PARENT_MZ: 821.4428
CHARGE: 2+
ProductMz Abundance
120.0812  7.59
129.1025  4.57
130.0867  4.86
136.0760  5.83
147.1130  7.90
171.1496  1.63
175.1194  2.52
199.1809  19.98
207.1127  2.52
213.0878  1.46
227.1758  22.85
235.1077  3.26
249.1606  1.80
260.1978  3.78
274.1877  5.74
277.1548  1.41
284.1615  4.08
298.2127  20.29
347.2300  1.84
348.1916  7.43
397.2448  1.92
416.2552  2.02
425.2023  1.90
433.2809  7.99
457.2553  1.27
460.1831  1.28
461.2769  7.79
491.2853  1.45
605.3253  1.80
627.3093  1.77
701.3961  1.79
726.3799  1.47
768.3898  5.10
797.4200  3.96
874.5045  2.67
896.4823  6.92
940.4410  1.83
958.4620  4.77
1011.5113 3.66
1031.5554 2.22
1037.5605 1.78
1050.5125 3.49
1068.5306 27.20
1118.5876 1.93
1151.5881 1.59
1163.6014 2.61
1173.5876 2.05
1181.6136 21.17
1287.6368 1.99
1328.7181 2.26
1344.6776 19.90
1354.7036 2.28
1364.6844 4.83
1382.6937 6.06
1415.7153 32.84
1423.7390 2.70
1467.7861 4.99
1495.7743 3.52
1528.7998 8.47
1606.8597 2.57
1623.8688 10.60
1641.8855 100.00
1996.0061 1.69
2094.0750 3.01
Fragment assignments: y1-H2O at 129.1025; y1-NH3 at 130.0867; immonium Y at 136.0760; y1 at 147.1130; a2 at 199.1809; int(AY-CO) at 207.1127; b2 at 227.1758; int(AY) at 235.1077; int(YL-CO) at 249.1606; y2 at 260.1978; int(YL) at 277.1548; b3 at 298.2127; y3 at 347.2300; int(LAY) at 348.1916; y4-H2O at 416.2552; a4 at 433.2809; b4 at 461.2769; y5 at 491.2853; y6 at 605.3253; b7 at 768.3898; y9 at 874.5045; y10 at 1011.5113; b10 at 1037.5605; y11-H2O at 1050.5125; y11 at 1068.5306; y12-H2O at 1163.6014; y12 at 1181.6136; y13 at 1344.6776; a14 at 1354.7036; b14-H2O at 1364.6844; b14 at 1382.6937; y14 at 1415.7153; a15 at 1467.7861; b15 at 1495.7743; y15 at 1528.7998; parent at 1641.8855
Leading candidate: LLAYLGDVAVNGSSIK with a sodium ion in place of a proton (+21.982 Da) (unlocalised)
ID confidence: probable, 90%
Species: Sordaria macrospora; Neutral mass: 1640.871 Da

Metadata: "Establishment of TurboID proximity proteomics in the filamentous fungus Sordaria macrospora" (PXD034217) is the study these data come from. The sample under study is from Sordaria macrospora. The sample: material: mycelium; medium: Sordaria Westergaard's medium with 50 nM biotin and 40 mg/L arginine; time: 4 days growth; treatment: biotin boost 10 µM, 30 min; extract: biotin affinity purification (Strep-Tactin). Proteins were proteolysed with trypsin. The peptides were measured on Q Exactive HF. Where isotope peaks gave a fragment's charge, it was converted to its singly charged m/z.